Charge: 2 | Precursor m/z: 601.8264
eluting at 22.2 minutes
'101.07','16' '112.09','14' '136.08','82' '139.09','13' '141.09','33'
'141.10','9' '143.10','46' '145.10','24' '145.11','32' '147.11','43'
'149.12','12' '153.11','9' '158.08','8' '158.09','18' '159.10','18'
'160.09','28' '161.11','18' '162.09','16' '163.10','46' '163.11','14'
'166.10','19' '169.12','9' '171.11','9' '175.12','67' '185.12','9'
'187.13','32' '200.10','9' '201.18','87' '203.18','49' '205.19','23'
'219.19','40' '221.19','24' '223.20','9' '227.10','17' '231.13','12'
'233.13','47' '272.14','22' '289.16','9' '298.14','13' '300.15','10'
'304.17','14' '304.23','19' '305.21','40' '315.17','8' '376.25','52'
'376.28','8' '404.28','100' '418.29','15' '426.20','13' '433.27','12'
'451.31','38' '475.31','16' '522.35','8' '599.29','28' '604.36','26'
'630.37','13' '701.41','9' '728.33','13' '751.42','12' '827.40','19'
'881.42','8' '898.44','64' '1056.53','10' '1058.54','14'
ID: (+304.21)-AVEFYNR
Estimated probability: 99%
Other contenders: none in contention
Molecular formula: C48[13C]7H83N14[15N]O15
Theoretical neutral mass: 1201.6398 Da
Intensity explained: 25%
Cleavages seen: 6 of 6
From protein: Periplasmic protein (MAE_24270, B0JH97)
Residues: 34-40
Species: Microcystis aeruginosa
Observed mass: 1201.638 Da
Assigned peaks: {"136.08": "immonium Y", "175.12": "y1", "376.25": "b1", "599.29": "y4", "604.36": "b3", "272.14": "y2-NH3", "827.40": "y6", "158.09": "y1-NH3", "475.31": "b2", "112.09": "immonium R-NH3", "728.33": "y5", "751.42": "b4", "300.15": "y4 2+", "289.16": "y2"}

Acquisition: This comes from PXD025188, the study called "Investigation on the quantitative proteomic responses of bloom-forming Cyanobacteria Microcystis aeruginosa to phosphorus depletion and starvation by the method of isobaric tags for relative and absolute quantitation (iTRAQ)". Source species: Microcystis aeruginosa. The study asks how phosphorus limitation changes the proteome of the bloom-forming cyanobacterium Microcystis aeruginosa FACHB-905 and its microcystin production. Cultures were grown for 7 days at 5.4, 0.054 or 0 mg/L phosphorus, and biological replicates were combined in one 8-plex iTRAQ experiment. The runs are the 15 SCX fractions of that single labelled mixture. The proteins were cleaved with trypsin. Spectra from Q Exactive HF, fragmentation method HCD.